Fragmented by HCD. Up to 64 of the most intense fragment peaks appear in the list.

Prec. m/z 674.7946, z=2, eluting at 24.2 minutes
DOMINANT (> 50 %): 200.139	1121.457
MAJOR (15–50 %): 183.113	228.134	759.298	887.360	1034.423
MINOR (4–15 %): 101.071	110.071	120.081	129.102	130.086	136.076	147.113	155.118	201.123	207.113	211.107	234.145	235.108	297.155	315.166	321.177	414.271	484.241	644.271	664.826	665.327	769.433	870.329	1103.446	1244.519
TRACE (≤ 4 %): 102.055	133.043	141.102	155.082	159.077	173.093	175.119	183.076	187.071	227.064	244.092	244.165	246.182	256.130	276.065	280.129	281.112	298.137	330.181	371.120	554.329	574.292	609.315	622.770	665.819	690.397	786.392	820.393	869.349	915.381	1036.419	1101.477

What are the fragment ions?
147.113 [y1], 234.145 [y2], 321.177 [y3], 484.241 [y4], 644.271 [y5], 759.298 [y6], 887.360 [y7], 1034.423 [y8], 1121.457 [y9], 228.134 [b2], 315.166 [b3], 129.102 [y1-H2O], 130.086 [y1-NH3], 869.349 [y7-H2O], 870.329 [y7-NH3], 1103.446 [y9-H2O], 211.107 [b2-NH3], 297.155 [b3-H2O], 298.137 [b3-NH3], 200.139 [a2], 183.113 [LS-H2O internal], 201.123 [LS internal], 207.113 [SF-CO internal], 235.108 [SF internal], 244.092 [QD internal], 276.065 [DC(+57.02) internal], 101.071 [immonium Q], 120.081 [immonium F], 133.043 [immonium C(cam)], 136.076 [immonium Y]

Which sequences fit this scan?
NLSFQDC(+57.02)YSSK
Assignment confidence: 0.99

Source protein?
Enoyl-CoA hydratase, mitochondrial (ECHS1, P30084), residues 105 to 115.